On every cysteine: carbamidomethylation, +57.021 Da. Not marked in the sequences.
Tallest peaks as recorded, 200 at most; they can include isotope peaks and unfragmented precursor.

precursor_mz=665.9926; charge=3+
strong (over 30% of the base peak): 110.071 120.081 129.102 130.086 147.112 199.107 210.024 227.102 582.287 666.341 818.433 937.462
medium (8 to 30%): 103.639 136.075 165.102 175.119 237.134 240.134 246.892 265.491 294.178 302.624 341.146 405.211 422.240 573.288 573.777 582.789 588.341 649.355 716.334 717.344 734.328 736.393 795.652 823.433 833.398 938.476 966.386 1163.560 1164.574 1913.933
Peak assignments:
mz,ion
147.11,y1 +K
294.18,y2 +F
422.24,y3 +Q
649.36,y5 +VQ
736.39,y6 +S
823.43,y7 +S
937.46,y8 +N
1163.56,y10 +PE
582.29,y10++
734.33,b6
833.40,b7 +V
129.10,y1-H2O
130.09,y1-NH3
405.21,y3-NH3
573.29,y10-H2O++
573.78,y10-NH3++
240.13,b2-H2O
716.33,b6-H2O
199.11,internal-PE-CO
227.10,internal-PE
120.08,imm F
582.79,y10++ isotope
717.34,b6-H2O isotope
Rank 1: EKEEFAVPENSSVQQFK
Reliability: almost certain, 99%
Alternative assignments: none in contention
PTMs: none | Molecular formula: C88H134N22O31 | Theoretical neutral mass: 1994.9585 Da | Mass error: -1.3 ppm | Bonds covered: 9 of 16 | Measured neutral mass: 1994.956 Da

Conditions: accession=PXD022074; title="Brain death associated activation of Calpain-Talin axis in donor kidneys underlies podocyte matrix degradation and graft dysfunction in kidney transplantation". The sample comes from Homo sapiens. Sample conditions: run type: fraction series; material: kidney cortex biopsy, pooled; fraction: gel slice 11. Enzyme used for proteolysis: trypsin. Mass spectrometer: Q Exactive HF.